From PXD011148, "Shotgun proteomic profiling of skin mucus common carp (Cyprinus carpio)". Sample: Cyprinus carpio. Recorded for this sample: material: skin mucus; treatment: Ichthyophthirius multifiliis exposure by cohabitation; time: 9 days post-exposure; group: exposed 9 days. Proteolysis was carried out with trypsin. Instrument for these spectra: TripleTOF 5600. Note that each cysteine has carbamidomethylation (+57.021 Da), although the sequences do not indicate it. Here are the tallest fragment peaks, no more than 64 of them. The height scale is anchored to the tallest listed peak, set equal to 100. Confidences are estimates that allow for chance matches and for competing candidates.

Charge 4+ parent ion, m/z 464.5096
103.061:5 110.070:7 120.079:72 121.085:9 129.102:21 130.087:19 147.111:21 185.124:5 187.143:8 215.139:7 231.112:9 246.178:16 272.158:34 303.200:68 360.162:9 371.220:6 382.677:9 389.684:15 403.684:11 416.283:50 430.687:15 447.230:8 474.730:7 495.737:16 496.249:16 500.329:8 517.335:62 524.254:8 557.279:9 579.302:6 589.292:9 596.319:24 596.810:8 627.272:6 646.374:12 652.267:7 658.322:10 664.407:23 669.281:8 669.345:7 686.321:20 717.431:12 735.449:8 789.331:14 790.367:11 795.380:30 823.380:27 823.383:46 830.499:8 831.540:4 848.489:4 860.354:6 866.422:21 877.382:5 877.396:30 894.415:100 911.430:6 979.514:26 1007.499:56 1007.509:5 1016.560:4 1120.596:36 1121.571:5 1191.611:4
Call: NGQTREHALLAFTLGVK, confident, 99%
PTMs: none; Elemental formula: C82H135N25O24; Monoisotopic mass: 1854.0112 Da; Mass error: -1.0 ppm; Matched intensity: 72%; Backbone bonds with an ion: 12 of 16
Labelled peaks:
103.061 5 ?
110.070 7 imm H
120.079 72 imm F
121.085 9 ?
129.102 21 y1-H2O
130.087 19 y1-NH3
147.111 21 y1
185.124 5 ?
187.143 8 TL-CO internal
215.139 7 TL internal
231.112 9 ?
246.178 16 y2
272.158 34 TLG internal
303.200 68 y3
360.162 9 ?
371.220 6 ?
382.677 9 ?
389.684 15 ?
403.684 11 b7-NH3++
416.283 50 y4
430.687 15 ?
447.230 8 ?
474.730 7 ?
495.737 16 b9-NH3++
496.249 16 ?
500.329 8 ?
517.335 62 y5
524.254 8 TREH internal
557.279 9 b5
579.302 6 ?
589.292 9 ?
596.319 24 b11++
596.810 8 ?
627.272 6 ?
646.374 12 ?
652.267 7 ?
658.322 10 a6
664.407 23 y6
669.281 8 ?
669.345 7 ?
686.321 20 b6
717.431 12 y7-H2O
735.449 8 y7
789.331 14 ?
790.367 11 ?
795.380 30 a7
823.380 27 b7
823.383 46 ?
830.499 8 y8-H2O
831.540 4 ?
848.489 4 ?
860.354 6 ?
866.422 21 a8
877.382 5 ?
877.396 30 b8-NH3
894.415 100 b8
911.430 6 ?
979.514 26 ?
1007.499 56 b9
1007.509 5 ?
1016.560 4 ?
1120.596 36 b10
1121.571 5 ?
1191.611 4 b11